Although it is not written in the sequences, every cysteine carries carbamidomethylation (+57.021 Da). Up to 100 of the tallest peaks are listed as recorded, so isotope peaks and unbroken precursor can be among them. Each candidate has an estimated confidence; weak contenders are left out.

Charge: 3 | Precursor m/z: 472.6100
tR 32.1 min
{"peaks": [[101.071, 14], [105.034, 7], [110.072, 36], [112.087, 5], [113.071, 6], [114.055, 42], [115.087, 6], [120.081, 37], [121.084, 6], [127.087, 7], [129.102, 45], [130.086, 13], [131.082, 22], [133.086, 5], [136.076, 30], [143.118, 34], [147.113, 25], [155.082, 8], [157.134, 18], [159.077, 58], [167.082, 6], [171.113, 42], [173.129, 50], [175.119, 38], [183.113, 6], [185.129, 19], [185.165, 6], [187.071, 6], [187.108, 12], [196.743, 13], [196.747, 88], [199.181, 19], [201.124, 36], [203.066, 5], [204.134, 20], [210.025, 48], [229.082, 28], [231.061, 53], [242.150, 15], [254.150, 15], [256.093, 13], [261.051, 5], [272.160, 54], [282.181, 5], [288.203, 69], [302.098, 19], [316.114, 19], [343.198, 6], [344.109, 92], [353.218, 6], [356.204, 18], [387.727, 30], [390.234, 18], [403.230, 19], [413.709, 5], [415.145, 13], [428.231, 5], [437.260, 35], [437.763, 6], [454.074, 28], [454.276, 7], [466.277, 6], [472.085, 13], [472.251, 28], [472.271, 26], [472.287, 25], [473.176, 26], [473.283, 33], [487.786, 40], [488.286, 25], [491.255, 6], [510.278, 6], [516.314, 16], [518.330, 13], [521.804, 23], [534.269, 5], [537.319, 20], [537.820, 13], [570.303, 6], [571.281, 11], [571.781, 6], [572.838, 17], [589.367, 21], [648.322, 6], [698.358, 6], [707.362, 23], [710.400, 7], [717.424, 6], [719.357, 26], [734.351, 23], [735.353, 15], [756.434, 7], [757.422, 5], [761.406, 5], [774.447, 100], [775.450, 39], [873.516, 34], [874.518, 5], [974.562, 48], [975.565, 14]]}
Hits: {"TGLAVTVGQAKSVGK": "90%"}
PTMs: none
Elemental formula: C61H110N18O20
Theoretical neutral mass: 1414.8144 Da
Mass error: -4.4 ppm
Measured neutral mass: 1414.808 Da
Residues whose order the peaks leave open: T1-G2, S12-V13
Fragment matches:
imm(Q)	101.07
y1-H2O	129.10
y1-NH3	130.09
a2	131.08
y1	147.11
b2	159.08
y2-NH3	187.11
y2	204.13
int GLA	242.15
b3-H2O	254.15
b3	272.16
b4	343.20
y8(2+)	387.73
y4	390.23
y9(2+)	437.26
y9(2+) M+1	437.76
y10(2+)	487.79
y10(2+) M+1	488.29
y5	518.33
y11(2+)	537.32
y11(2+) M+1	537.82
y12(2+)	572.84
y6	589.37
y7	717.42
y8-H2O	756.43
y8-NH3	757.42
y8	774.45
y8 M+1	775.45
y9	873.52
y9 M+1	874.52
y10	974.56
y10 M+1	975.57

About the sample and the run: The sample was prepared from Homo sapiens. Conditions of this sample: strain: HEK293; material: cells; fraction: 05. Proteolytic enzyme: trypsin. Fragmentation by HCD.